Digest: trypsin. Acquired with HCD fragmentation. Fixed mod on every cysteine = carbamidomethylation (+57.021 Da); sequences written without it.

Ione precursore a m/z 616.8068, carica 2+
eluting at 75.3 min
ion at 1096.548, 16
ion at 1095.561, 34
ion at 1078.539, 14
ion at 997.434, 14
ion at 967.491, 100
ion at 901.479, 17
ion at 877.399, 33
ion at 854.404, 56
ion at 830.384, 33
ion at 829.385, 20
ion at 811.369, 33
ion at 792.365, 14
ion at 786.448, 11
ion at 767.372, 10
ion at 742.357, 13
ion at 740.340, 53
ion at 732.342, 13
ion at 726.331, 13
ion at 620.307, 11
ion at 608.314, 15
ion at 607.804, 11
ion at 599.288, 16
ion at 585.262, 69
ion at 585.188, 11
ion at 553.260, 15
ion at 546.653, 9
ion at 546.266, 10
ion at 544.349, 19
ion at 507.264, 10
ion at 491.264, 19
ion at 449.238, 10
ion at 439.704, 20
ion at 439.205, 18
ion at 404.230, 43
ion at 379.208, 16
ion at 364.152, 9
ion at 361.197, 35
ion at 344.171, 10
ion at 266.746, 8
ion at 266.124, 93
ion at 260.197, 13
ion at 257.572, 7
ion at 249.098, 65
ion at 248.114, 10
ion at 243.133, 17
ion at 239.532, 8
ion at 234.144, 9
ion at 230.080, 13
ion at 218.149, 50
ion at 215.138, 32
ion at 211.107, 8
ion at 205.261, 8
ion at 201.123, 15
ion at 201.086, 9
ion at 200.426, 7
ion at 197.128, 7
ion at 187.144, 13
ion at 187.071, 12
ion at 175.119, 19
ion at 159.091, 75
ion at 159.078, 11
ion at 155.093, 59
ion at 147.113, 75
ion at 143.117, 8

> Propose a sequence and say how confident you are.
HQISFESWAK (prob. 99%)

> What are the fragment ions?
y8+ 967.491; b2+ 266.124; Imm-W 159.091; y1+ 147.113; b2-NH3+ 249.098; y7+ 854.404; y2+ 218.149; y3+ 404.230; b3-H2O+ 361.197; y9+ 1095.561; b7-H2O+ 811.369; b7+ 829.385; y4+ 491.264; b3+ 379.208; y2-NH3+ 201.123; y9-NH3+ 1078.539; b6+ 742.357; y5+ 620.307; prec-H2O++ 607.804; y6+ 767.372; b2-H2O+ 248.114; internal SFE 364.152

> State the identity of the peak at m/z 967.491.
What appears at m/z 967.491 is y8+, namely the last 8 residues (ISFESWAK), charge 1+.